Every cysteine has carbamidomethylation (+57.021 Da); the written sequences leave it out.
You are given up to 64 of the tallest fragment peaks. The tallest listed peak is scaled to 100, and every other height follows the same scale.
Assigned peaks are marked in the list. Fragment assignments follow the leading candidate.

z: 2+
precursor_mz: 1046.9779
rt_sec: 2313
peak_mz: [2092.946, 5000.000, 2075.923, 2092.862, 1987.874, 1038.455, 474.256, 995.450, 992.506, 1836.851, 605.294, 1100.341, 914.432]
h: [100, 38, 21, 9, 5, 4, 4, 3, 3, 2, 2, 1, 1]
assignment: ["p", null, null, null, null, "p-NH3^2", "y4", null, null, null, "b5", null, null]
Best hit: QEYIANGHGEYEEVPTEK
Assignment confidence: 60%
Neutral mass: 2091.941 Da

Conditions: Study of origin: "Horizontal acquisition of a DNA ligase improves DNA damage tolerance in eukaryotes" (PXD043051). Source species: Adineta vaga. Protease: trypsin. Tandem mass spectra were obtained on timsTOF Pro.